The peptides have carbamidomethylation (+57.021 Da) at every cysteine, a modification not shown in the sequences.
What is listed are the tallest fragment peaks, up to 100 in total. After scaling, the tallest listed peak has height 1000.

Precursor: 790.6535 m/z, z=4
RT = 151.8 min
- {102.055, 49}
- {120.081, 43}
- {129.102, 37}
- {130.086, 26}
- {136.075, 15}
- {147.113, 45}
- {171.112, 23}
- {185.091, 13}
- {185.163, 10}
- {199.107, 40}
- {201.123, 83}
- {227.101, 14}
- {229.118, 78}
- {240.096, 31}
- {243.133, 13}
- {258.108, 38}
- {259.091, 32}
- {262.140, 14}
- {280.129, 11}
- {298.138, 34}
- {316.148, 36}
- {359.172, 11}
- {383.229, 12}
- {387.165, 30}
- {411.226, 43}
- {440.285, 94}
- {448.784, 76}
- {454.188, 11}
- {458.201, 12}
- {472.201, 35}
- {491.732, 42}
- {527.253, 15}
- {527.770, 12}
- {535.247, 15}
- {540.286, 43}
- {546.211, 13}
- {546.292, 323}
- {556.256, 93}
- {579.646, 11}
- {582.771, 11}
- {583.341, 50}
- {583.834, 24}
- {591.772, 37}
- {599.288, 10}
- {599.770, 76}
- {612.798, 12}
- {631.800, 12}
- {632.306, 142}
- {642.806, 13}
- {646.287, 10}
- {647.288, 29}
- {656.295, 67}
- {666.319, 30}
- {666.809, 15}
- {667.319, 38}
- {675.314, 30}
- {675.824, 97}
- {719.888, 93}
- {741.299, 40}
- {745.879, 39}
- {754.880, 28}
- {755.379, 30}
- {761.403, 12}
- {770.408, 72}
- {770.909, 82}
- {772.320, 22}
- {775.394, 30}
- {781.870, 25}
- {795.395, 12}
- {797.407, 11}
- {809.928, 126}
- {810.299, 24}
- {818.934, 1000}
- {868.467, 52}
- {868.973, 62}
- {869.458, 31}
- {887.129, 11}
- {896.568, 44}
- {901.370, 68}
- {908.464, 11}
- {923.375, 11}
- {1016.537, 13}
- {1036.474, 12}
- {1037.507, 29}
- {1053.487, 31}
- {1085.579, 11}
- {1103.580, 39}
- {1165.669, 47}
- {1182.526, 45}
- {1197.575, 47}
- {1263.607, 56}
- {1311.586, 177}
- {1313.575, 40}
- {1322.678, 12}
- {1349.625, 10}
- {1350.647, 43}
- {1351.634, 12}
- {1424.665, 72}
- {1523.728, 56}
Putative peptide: (ac)-ASPLPREMEEELVPTGSEPGDTRAKPPVK
Estimated probability: 0.90
Could also be: -
Modified residues: acetylation on the N-terminus
Bonds covered: 13 of 28
Organism: Homo sapiens
Residues the ladder does not order: A1-P3, P5-E9, G16-E18, P19-D21, T22-K25, P26-V28
Peaks accounted for:
- y16++, 818.93
- y16+++, 546.29
- b11+, 1311.59
- y16-H2O++, 809.93
- y4+, 440.29
- y14++, 719.89
- y15++ M+1, 770.91
- y8++, 448.78
- y15++, 770.41
- b12+, 1424.67
- b11++, 656.30
- y17++ M+1, 868.97
- b13+, 1523.73
- y17++, 868.47
- y11++, 583.34
- immonium E, 102.06
- y11+, 1165.67
- y1+, 147.11
- b10+, 1182.53
- y8+, 896.57
- b4+, 411.23
- internal PT, 199.11
- y1-H2O+, 129.10
- b10++, 591.77
- internal PTGSE, 472.20
- b3+, 298.14
- internal EE, 259.09
- b9+, 1053.49
- b19-H2O++, 1037.51
- b11-H2O++, 647.29
- y1-NH3+, 130.09
- internal PT-CO, 171.11
- b9++, 527.25
- internal EP, 227.10
- internal SP, 185.09
- internal EL, 243.13
- y15-H2O++, 761.40
- b9-NH3+, 1036.47
- b25-H2O++, 1351.63
- a4+, 383.23
- b10-H2O++, 582.77
- b3-H2O+, 280.13

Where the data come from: The sample comes from Homo sapiens. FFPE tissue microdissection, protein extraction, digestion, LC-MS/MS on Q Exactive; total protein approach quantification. Experimental condition: material: colorectal tissue, microdissected cells (FFPE); clinical group: normal mucosa. Spectra were acquired by HCD fragmentation.